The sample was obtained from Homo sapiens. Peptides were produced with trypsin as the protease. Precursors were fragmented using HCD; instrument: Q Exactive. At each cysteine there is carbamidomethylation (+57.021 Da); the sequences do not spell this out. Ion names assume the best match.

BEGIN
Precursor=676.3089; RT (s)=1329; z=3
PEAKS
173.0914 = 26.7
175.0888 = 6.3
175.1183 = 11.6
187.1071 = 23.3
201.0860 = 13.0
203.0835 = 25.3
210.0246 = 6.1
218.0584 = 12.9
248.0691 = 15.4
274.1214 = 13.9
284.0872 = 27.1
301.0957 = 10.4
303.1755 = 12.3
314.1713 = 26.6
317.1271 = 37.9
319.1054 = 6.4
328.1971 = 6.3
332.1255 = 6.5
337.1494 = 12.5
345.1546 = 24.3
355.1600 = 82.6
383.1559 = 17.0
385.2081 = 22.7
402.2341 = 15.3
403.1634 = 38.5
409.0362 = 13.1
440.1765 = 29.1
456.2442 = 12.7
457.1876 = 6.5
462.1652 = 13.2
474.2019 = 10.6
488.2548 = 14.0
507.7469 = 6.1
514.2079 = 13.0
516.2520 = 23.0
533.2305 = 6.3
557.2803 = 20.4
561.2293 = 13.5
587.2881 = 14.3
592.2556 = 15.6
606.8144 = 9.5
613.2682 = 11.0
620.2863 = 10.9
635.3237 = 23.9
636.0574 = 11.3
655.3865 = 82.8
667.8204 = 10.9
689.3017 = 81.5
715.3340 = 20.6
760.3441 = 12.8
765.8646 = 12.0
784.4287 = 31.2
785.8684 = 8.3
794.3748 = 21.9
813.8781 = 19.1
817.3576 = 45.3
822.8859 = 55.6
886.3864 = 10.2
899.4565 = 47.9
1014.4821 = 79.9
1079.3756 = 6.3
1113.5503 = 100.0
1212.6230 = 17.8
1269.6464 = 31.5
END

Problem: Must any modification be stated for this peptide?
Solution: Yes, as follows: cyclisation to pyroglutamate on the N-terminus.

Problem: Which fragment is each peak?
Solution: 402.2341 [y4], 655.3865 [y6], 328.1971 [y6 2+], 784.4287 [y7], 899.4565 [y8], 1014.4821 [y9], 507.7469 [y9 2+], 1113.5503 [y10], 557.2803 [y10 2+], 1212.6230 [y11], 606.8144 [y11 2+], 1269.6464 [y12], 635.3237 [y12 2+], 715.3340 [y13 2+], 765.8646 [y14 2+], 794.3748 [y15 2+], 822.8859 [y16 2+], 620.2863 [y18 3+], 284.0872 [b3], 383.1559 [b4], 440.1765 [b5], 187.1071 [y2-NH3], 385.2081 [y4-NH3], 785.8684 [y15-NH3 2+], 813.8781 [y16-H2O 2+], 355.1600 [a4], 218.0584 [internal CG], 301.0957 [internal GTC-H2O], 314.1713 [internal VVD], 317.1271 [internal CGV], 319.1054 [internal GTC]

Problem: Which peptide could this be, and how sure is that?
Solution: (-17.03)-QGDVGGTCGVVDDEPRPTGK
Match probability: 0.99
Other possibilities: none found